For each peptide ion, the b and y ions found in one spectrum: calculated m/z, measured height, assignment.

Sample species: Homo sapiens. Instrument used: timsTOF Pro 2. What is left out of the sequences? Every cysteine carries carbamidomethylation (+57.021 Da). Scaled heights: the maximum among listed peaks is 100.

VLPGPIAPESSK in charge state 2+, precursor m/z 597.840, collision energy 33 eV
<peaks>
    547.272(100) "y5"
    618.309(82) "y6"
    731.393(55) "y7"
    828.446(46) "y8"
    982.520(41) "y10"
    885.468(35) "y9"
    321.177(29) "y3"
    450.219(23) "y4"
</peaks>

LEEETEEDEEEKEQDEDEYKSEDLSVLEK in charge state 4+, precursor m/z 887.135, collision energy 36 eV
<peaks>
    243.134(100) "b2"
    1053.903(96) "b17++"
    602.267(92) "b5"
    1019.526(75) "y9"
    975.379(57) "b8"
    720.367(39) "y12++"
</peaks>

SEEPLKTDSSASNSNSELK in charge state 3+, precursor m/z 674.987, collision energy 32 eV
<peaks>
    573.270(100) "b11++"
    791.389(95) "y7"
    878.421(89) "y8"
    518.749(89) "y10++"
    590.314(81) "y5"
    443.177(79) "b4"
    439.714(75) "y8++"
    817.861(71) "b16++"
    476.271(70) "y4"
    217.082(69) "b2"
    396.198(68) "y7++"
    790.892(66) "y15++"
    346.124(65) "b3"
    1036.491(63) "y10"
    619.778(61) "y12++"
    670.302(54) "y13++"
    903.939(52) "y17++"
    556.261(42) "b5"
    1145.532(41) "b11"
    1339.597(40) "y13"
    677.346(38) "y6"
    900.431(38) "b8"
    1547.682(38) "b15"
    494.235(35) "b9++"
    839.418(32) "y16++"
    987.463(29) "b9"
    1238.550(25) "y12"
    949.458(25) "y9"
    684.356(21) "b6"
</peaks>